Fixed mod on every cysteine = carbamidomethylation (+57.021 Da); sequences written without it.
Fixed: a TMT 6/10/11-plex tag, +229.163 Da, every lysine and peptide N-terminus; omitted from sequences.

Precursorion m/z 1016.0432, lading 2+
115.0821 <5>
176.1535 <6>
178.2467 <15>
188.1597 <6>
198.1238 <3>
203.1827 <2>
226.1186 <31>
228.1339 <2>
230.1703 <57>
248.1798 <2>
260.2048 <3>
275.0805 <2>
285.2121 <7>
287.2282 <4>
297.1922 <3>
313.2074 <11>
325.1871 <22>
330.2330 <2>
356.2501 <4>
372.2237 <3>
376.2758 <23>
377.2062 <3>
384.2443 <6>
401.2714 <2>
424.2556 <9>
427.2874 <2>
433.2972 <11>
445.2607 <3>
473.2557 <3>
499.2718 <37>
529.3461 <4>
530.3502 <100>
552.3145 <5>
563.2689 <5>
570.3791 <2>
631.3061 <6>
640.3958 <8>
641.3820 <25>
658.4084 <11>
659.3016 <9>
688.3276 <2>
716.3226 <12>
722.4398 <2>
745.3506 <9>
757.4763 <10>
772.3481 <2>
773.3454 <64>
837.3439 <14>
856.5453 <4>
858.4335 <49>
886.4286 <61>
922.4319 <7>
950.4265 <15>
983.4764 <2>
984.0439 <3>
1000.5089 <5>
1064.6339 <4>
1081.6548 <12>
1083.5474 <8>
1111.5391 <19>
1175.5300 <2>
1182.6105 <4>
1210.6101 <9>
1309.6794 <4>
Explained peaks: int GGL 228.13; tag ion 230.17; int CGG 275.08; int PQV 325.19; y_1 376.28; b_1 377.21; b_2-CH4SO 384.24; int PQVV 424.26; y_2 433.30; b_3-CH4SO 499.27; y_3 530.35; int PQVVQ 552.31; b_3 563.27; y_4-H2O 640.40; y_4-NH3 641.38; y_4 658.41; b_4-CH4SO 659.30; b_5-CH4SO 716.32; y_5 757.48; b_6-CH4SO 773.35; b_6 837.34; y_6 856.55; b_7-CH4SO 886.43; a_7 922.43; b_7 950.43; b_8-CH4SO 983.48; p-CH4SO++ 984.04; y_8-NH3 1064.63; y_8 1081.65; b_9-CH4SO 1111.54; b_9 1175.53; b_10-CH4SO 1210.61; b_11-CH4SO 1309.68
Peptide call: M[Oxidation]ADCGGLPQVVQPGK - 99%
Calculated monoisotopic mass: 2030.0695 Da; Share of listed intensity explained: 74%; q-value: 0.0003; Protein: Protein NDRG3 (NDRG3, Q9UGV2); Location: 287-301; Protein's organism: Homo sapiens; Order taken from the database: A2-D3, C4-G6, P8-Q9

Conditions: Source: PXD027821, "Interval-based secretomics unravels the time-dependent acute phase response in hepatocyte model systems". Source organism: Homo sapiens. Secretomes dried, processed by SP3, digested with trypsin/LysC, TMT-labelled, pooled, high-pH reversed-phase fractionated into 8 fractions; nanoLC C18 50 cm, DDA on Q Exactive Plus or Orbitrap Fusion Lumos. The enzyme used for digestion was trypsin.